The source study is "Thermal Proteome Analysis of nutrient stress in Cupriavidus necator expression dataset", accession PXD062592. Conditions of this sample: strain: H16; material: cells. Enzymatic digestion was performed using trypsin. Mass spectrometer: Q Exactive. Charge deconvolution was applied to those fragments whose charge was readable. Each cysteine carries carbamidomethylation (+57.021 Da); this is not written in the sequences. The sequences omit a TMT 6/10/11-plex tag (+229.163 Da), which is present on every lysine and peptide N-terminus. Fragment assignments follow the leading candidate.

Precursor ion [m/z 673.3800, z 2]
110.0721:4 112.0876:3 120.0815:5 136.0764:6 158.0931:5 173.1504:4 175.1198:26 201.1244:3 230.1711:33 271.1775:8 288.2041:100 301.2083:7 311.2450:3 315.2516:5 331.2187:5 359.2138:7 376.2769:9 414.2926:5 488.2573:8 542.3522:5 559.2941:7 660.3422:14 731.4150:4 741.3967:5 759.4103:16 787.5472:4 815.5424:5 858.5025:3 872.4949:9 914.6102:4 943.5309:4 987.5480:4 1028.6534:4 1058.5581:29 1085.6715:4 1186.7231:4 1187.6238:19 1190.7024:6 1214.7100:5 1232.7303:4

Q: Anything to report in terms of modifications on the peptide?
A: Yes, the following: deamidation on Q2.

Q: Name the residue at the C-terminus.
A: R, that is, arginine.

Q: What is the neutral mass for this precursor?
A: The neutral mass is 1344.745 Da, from (m/z − 1.00728) × 2.

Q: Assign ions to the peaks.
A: 112.09 = immonium R-NH3, 158.09 = y1-NH3, 175.12 = y1, 201.12 = internal TV, 230.17 = cleaved tag, 271.18 = y2-NH3, 288.20 = y2, 331.22 = a1, 359.21 = b1, 488.26 = b2, 559.29 = b3, 660.34 = b4, 731.42 = a5, 741.40 = b5-H2O, 759.41 = b5, 858.50 = y8, 872.49 = b6, 943.53 = b7, 987.55 = y9, 1058.56 = b8

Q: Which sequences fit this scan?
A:
1) EQ(deam)ATVIADIR - high

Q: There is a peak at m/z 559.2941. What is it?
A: For m/z 559.2941, the assignment is b3: the first 3 residues (EQA), charge 1+.

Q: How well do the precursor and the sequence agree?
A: Calculation gives m/z 673.3799, hence an error of +0.2 ppm.